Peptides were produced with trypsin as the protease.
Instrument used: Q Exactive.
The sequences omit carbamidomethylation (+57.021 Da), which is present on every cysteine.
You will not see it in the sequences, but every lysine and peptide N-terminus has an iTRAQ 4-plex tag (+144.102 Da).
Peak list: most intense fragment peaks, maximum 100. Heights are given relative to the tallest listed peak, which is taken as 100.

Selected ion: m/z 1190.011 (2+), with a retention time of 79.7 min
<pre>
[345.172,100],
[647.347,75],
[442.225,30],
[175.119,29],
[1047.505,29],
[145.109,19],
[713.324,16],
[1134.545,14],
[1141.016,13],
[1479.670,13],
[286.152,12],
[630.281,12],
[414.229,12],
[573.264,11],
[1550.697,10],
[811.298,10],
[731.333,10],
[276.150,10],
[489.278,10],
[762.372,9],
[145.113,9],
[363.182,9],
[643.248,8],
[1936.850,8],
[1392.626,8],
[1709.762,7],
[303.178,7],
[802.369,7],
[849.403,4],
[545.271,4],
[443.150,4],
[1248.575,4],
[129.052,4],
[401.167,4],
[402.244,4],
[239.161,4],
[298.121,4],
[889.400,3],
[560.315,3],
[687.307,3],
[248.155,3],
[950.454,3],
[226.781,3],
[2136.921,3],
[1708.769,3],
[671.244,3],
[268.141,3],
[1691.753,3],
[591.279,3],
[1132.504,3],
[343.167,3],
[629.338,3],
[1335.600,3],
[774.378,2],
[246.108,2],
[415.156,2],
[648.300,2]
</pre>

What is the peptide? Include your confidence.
{"MS[+79.9663]PMGTASGSNSPTSDSASVQR": "secure, 99%"}

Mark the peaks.
| m/z | ion |
|---|---|
| 145.109 | intact tag |
| 175.119 | y1 |
| 246.108 | internal SAS |
| 248.155 | a1 |
| 276.150 | b1 |
| 286.152 | y2-NH3 |
| 303.178 | y2 |
| 345.172 | b2-H3PO4 |
| 401.167 | internal PTSD |
| 402.244 | y3 |
| 415.156 | a2 |
| 442.225 | b3-H3PO4 |
| 443.150 | b2 |
| 489.278 | y4 |
| 560.315 | y5 |
| 573.264 | b4-H3PO4 |
| 629.338 | y6-H2O |
| 630.281 | b5-H3PO4 |
| 643.248 | a4 |
| 647.347 | y6 |
| 671.244 | b4 |
| 731.333 | b6-H3PO4 |
| 762.372 | y7 |
| 802.369 | b7-H3PO4 |
| 811.298 | b6-H2O |
| 849.403 | y8 |
| 889.400 | b8-H3PO4 |
| 950.454 | y9 |
| 1047.505 | y10 |
| 1134.545 | y11 |
| 1141.016 | precursor-H3PO4++ |
| 1248.575 | y12 |
| 1335.600 | y13 |
| 1392.626 | y14 |
| 1479.670 | y15 |
| 1550.697 | y16 |
| 1691.753 | y18-NH3 |
| 1708.769 | y18 |
| 1936.850 | y20 |

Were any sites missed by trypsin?
No missed sites.

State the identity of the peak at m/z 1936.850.
m/z: 1936.850 | Ion: y20 | Description: the last 20 residues (PMGTASGSNSPTSDSASVQR), charge 1+